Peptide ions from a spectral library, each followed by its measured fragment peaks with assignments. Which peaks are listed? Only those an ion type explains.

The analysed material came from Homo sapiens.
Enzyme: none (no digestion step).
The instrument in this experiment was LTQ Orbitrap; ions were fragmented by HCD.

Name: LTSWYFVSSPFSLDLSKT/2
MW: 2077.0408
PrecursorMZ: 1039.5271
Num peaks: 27
120.0805 35 immonium F
136.0751 49 immonium Y
159.0911 100 immonium W
197.1281 28 b2-18
215.1384 30 b2
248.1600 25 y2
284.1591 58 b3-18
332.1605 16 int. SPF
335.1911 20 y3
342.2040 18 int. LDL
357.1556 24 int. TSW-18
375.1656 19 int. TSW
430.2632 18 y4-18
437.1801 44 int. SWY
470.2376 29 b4-18
560.2673 89 int. PFSLD
563.2993 36 y5
673.3533 33 int. PFSLDL
1007.5358 41 y9
1094.5699 24 y10
1163.5878 22 y11-18
1164.5698 21 y11-17
1181.5952 64 y11
1280.6692 49 y12
1427.7242 47 y13
1590.8130 35 y14
1591.8048 40 y14+i
Match probability: 99%

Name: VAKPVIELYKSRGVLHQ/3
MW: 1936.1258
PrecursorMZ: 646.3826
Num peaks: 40
110.0710 26 immonium H
129.0658 3 y1-18
130.0494 9 y1-17
136.0752 20 immonium Y
143.1172 12 a2
147.0759 16 y1
171.1121 10 b2
266.1237 3 y2-18
284.1341 25 y2
299.2072 3 b3
310.2109 10 int. PVI
325.2221 3 int. KPV
356.2161 3 int. IEL
397.2180 9 y3
439.2538 17 int. PVIE
546.9819 8 y14^3
547.3138 9 y14^3+i
552.3384 7 int. PVIEL
553.3058 3 y5
589.6786 8 y15^3
590.0135 9 y15^3+i
592.3322 3 y10-17^2
600.8450 3 y10^2
601.3450 4 y10^2+i
665.3641 6 y11^2
709.4101 3 y6
713.3983 4 y12-17^2
721.9080 25 y12^2
771.4424 15 y13^2
796.4395 15 y7
819.9671 100 y14^2
884.0168 7 y15^2
884.5157 9 y15^2+i
919.5382 5 y16^2
924.5350 13 y8
1087.5977 23 y9
1183.6604 5 y10-17
1200.6793 13 y10
1329.7167 13 y11
1442.8037 8 y12
Match probability: 99%

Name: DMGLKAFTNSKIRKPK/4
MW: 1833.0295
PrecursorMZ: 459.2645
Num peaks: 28
120.0805 42 immonium F
129.1019 100 y1-18
147.1122 5 y1
219.0791 53 a2
226.1542 9 y2-18
244.1647 34 y2
247.0739 5 b2
370.2433 8 int. GLKA
428.7903 6 y7^2
473.2913 11 y12^3
485.8098 12 y8^2
527.3301 9 y9-18^2
527.8226 8 y9-17^2
528.3613 4 y4
529.9938 13 y14^3
530.3279 17 y14^3+i
536.3343 18 y9^2
600.8627 7 y10-18^2
609.8685 24 y10^2
636.3828 12 y11-18^2
636.8803 15 y11-18^2+i
641.4439 10 y5
645.3873 52 y11^2
700.4292 4 y12-18^2
700.9283 4 y12-18^2+i
709.4351 23 y12^2
769.5409 4 y6
856.5704 4 y7
Match probability: 99%